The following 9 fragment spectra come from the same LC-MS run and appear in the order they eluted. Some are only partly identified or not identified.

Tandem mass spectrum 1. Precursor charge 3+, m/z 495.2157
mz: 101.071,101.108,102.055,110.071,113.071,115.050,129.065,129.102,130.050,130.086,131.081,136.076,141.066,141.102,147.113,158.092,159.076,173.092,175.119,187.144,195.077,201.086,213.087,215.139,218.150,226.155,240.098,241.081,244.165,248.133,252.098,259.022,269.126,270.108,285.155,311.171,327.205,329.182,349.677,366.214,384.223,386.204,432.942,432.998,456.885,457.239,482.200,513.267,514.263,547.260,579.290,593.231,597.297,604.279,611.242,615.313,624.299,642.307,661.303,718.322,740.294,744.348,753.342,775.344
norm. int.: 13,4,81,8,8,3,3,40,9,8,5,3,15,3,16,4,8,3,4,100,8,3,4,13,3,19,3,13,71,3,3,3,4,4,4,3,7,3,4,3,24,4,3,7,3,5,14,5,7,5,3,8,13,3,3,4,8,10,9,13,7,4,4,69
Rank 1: KAEGAGTEEEGT[Phospho]PK
Est. probability: 0.99
Fragment assignments:
a1: 101.108
imm(E): 102.055
y1-H2O: 129.102
y1-NH3: 130.086
y1: 147.113
y2-H2O: 226.155
y2: 244.165
b3-H2O: 311.171
y3-H3PO4: 327.205
b3: 329.182
y4-H3PO4: 384.223
b4: 386.204
b5: 457.239
y4: 482.200
y5-H3PO4: 513.267
b6: 514.263
y5-H2O: 593.231
b7-H2O: 597.297
y5: 611.242
b7: 615.313
y6-H3PO4: 642.307
y6: 740.294
b8: 744.348

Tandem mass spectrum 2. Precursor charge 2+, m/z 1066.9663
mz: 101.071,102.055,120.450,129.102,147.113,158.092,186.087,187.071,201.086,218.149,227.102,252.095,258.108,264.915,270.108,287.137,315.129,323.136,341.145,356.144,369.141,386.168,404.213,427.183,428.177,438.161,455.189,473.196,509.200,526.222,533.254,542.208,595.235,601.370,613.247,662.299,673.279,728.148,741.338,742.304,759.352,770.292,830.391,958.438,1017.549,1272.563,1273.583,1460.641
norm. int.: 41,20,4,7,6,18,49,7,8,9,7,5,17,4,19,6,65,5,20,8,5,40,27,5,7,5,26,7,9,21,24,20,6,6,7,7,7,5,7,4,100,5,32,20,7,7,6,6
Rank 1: [Carbamidomethyl]-AGEASAESTGAADGAAPEEGEAK
Est. probability: 0.75
Fragment assignments:
a1: 101.071
imm(E): 102.055
y1-H2O: 129.102
y1: 147.113
a2: 158.092
b2: 186.087
int. GE: 187.071
int. EA: 201.086
y2: 218.149
int. PE: 227.102
int. GEA: 258.108
a3: 287.137
b3: 315.129
int. PEE: 356.144
b4: 386.168
y4: 404.213
int. APEE: 427.183
b5-H2O: 455.189
b5: 473.196
b6-H2O: 526.222
y5: 533.254
int. PEEGE: 542.208
int. PEEGEA: 613.247
y6: 662.299
b7: 673.279
y7-H2O: 741.338
b8-H2O: 742.304
y7: 759.352
y8: 830.391
y10: 958.438
y14: 1272.563
y16: 1460.641

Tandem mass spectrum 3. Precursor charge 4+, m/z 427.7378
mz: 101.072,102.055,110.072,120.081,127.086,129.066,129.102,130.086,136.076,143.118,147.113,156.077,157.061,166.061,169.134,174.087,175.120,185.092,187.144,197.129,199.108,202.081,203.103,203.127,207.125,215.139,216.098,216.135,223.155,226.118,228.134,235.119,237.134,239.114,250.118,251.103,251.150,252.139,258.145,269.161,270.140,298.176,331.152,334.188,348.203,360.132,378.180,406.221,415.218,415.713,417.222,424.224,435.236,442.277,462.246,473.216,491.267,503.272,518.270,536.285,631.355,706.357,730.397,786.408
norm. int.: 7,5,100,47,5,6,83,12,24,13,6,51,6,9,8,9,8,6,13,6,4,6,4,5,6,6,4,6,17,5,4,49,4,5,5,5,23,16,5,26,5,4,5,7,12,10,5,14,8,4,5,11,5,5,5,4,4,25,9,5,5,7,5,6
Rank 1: NSKPVHTTILNPHIH
Est. probability: 0.85
Fragment assignments:
imm(H): 110.072
y3^3: 136.076
y1: 156.077
a2: 174.087
b2: 202.081
y2-H2O: 251.150
y4^2: 252.139
y2: 269.161
int. PVH: 334.188
int. PHI: 348.203
y3: 406.221
b8-H2O^2: 424.224
int. PVHT: 435.236
int. LNPH: 462.246
y4: 503.272
int. PVHTT: 536.285
y6: 730.397

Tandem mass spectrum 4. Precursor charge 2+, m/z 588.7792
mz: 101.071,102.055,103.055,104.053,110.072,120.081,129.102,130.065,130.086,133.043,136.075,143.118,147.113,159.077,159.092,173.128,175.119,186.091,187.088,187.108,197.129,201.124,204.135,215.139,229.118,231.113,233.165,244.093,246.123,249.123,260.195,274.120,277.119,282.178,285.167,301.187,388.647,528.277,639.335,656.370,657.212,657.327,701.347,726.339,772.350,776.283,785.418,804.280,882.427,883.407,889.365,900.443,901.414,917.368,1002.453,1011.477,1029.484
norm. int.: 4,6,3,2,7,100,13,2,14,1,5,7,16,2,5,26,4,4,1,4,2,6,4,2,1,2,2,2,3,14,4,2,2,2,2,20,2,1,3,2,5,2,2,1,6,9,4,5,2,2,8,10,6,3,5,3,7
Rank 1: FEDENFILK, carrying a sodium ion in place of a proton (+21.982 Da) at an undetermined site
Est. probability: 0.90
Fragment assignments:
imm(E): 102.055
imm(F): 120.081
y1-H2O: 129.102
y1-NH3: 130.086
y1: 147.113
a2: 249.123
y2: 260.195
b2: 277.119
b5: 657.212
a6: 776.283
y6: 785.418
b6: 804.280
y7-H2O: 882.427
a7: 889.365
y7: 900.443
b7: 917.368
y8-H2O: 1011.477
y8: 1029.484

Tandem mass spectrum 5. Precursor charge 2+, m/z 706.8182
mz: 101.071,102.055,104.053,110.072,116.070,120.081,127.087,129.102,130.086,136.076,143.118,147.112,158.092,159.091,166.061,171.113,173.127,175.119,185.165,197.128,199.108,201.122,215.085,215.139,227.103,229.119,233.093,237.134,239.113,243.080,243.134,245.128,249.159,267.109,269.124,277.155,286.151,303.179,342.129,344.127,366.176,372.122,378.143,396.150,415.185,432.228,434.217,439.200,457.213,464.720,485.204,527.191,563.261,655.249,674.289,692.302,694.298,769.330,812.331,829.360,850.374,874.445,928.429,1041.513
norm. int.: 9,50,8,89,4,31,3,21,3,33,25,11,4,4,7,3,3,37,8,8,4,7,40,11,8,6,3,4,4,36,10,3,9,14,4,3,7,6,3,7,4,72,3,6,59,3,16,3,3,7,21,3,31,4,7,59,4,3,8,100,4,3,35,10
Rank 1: C[Pyro-carbamidomethyl]VELVHEEMQR
Est. probability: 0.75
Fragment assignments:
imm(Q): 101.071
imm(E): 102.055
imm(M): 104.053
imm(H): 110.072
y1-NH3: 158.092
y1: 175.119
int. VE-CO: 201.122
a2: 215.085
int. EL-CO: 215.139
int. VE: 229.119
int. VH: 237.134
int. HE-CO: 239.113
b2: 243.080
int. EL: 243.134
int. HE: 267.109
y2-NH3: 286.151
y2: 303.179
a3: 344.127
int. VHE: 366.176
b3: 372.122
int. HEE-H2O: 378.143
int. HEE: 396.150
y6^2: 415.185
y3: 434.217
a4: 457.213
y7^2: 464.720
b4: 485.204
int. HEEM: 527.191
y4: 563.261
y5-H2O: 674.289
y5: 692.302
y6-NH3: 812.331
y6: 829.360
b7: 850.374
y7: 928.429
y8: 1041.513

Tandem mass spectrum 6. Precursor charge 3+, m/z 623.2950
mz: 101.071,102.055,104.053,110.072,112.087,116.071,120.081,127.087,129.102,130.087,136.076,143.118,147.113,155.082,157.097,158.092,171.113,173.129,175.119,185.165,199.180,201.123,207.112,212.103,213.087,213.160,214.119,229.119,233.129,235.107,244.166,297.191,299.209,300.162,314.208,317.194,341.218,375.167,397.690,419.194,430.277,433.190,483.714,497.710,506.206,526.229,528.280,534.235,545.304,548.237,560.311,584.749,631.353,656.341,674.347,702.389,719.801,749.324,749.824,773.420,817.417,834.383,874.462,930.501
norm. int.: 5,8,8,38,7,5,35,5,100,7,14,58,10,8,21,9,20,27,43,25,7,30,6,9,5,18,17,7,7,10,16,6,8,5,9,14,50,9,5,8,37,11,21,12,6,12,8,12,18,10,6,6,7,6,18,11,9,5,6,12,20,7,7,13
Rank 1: GVGIISEGNETVEDIAAR, carrying a calcium ion in place of two protons (+37.947 Da) at an undetermined site
Est. probability: 0.90
Fragment assignments:
imm(E): 102.055
imm(R-NH3): 112.087
a2: 129.102
b2: 157.097
y1-NH3: 158.092
y1: 175.119
b3: 214.119
int. IIS: 314.208
y3: 317.194
y4: 430.277
y5-NH3: 528.280
y5: 545.304
y6-H2O: 656.341
y6: 674.347
y7: 773.420
y8: 874.462

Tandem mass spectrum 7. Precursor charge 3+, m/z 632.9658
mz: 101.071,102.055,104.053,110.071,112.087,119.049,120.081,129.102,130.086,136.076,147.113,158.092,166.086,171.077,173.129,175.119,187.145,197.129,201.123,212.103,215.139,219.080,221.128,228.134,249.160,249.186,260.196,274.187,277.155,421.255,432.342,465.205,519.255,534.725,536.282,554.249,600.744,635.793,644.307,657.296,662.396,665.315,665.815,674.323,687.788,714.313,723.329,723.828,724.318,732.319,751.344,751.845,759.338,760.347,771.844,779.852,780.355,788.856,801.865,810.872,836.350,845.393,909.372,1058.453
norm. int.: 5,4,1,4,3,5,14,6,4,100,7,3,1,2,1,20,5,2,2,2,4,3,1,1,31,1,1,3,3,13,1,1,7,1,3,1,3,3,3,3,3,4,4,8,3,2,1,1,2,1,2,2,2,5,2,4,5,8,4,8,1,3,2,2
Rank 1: no peptide assigned

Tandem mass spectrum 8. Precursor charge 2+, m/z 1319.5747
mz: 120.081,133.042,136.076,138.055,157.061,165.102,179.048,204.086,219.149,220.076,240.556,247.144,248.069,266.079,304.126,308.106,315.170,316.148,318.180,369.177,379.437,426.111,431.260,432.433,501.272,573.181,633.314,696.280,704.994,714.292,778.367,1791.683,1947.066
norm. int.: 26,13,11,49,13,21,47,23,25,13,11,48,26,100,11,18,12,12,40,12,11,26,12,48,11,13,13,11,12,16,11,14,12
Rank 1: FVAISDLYEPIDDGSESQVFC[Carbamidomethyl]SC[Carbamidomethyl]
Est. probability: 0.90
Fragment assignments:
imm(F): 120.081
imm(C(cam)): 133.042
imm(Y): 136.076
y1: 179.048
a2: 219.149
b2: 247.144
y2-H2O: 248.069
y2: 266.079
int. FC[Carbamidomethyl]: 308.106
int. ISD: 316.148
b3: 318.180
y3: 426.111
b4: 431.260
y4: 573.181
b6: 633.314

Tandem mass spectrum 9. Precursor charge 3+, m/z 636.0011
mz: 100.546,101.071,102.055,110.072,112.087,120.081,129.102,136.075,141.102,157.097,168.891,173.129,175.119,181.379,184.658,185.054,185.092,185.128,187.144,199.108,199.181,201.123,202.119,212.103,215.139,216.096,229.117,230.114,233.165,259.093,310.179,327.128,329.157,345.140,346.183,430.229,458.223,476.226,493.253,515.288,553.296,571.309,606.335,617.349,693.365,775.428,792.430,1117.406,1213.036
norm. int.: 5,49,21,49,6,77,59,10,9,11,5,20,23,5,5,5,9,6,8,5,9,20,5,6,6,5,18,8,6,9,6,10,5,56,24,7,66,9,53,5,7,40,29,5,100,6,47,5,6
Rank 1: [Carbamidomethyl]-ATDLLLDDSLVSLFGNR
Est. probability: 0.75
Fragment assignments:
a1: 101.071
imm(R-NH3): 112.087
imm(F): 120.081
int. SL-CO: 173.129
y1: 175.119
int. SL: 201.123
a2: 202.119
b2-H2O: 212.103
int. DL: 229.117
b2: 230.114
b3-H2O: 327.128
y3-NH3: 329.157
b3: 345.140
y3: 346.183
a4: 430.229
b4: 458.223
y4-NH3: 476.226
y4: 493.253
b5-H2O: 553.296
b5: 571.309
y5: 606.335
y6: 693.365
y7: 792.430

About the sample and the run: The biological source of the sample is Mus musculus. The sample: strain: C57BL/6J; material: hippocampus; time: 7 days after status epilepticus induction. Proteolysis: trypsin. Analysis was carried out on Q Exactive.